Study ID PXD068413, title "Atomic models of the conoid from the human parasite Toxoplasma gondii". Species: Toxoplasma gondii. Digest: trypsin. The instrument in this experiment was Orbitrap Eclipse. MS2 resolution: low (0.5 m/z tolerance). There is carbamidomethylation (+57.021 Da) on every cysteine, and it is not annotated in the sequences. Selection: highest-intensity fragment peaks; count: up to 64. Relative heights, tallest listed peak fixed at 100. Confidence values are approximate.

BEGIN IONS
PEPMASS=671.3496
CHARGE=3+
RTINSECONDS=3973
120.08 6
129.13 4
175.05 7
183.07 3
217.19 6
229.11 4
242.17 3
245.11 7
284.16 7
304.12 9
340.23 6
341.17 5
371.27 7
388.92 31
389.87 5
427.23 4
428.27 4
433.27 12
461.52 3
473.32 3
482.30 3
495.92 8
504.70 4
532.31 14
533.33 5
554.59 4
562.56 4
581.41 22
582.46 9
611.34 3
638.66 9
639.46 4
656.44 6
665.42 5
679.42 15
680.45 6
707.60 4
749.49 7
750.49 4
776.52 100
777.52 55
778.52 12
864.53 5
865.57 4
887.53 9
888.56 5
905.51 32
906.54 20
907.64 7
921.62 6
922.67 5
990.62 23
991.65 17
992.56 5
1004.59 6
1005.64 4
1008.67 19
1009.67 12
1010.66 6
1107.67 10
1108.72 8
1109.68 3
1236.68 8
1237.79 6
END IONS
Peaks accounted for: 120.08: Imm-F, 175.05: y1, 217.19: y3++, 242.17: b2, 304.12: y2, 371.27: b3, 388.92: y6++, 433.27: y3, 461.52: b9++, 495.92: b10-H2O++, 532.31: y4, 533.33: y4 iso1, 554.59: b11++, 581.41: b5, 582.46: b5 iso1, 679.42: y5, 680.45: y5 iso1, 749.49: b7, 750.49: b7 iso1, 776.52: y6, 777.52: y6 iso1, 864.53: b8, 887.53: y7-H2O, 905.51: y7, 906.54: y7 iso1, 921.62: b9, 990.62: b10-H2O, 991.65: b10-H2O iso1, 1004.59: y8, 1005.64: y8 iso1, 1008.67: b10, 1009.67: b10 iso1, 1107.67: b11, 1108.72: b11 iso1, 1236.68: b12, 1237.79: b12 iso1
Assignment: KLEPLPADGSVEPFVEER - secure
Mods: none
Elemental formula: C90H142N22O30
Mass error: +0.4 ppm
Intensity explained: 79%
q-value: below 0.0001
Observed mass: 2011.027 Da
Residues whose order the peaks leave open: K1-L2, P4-L5, P6-A7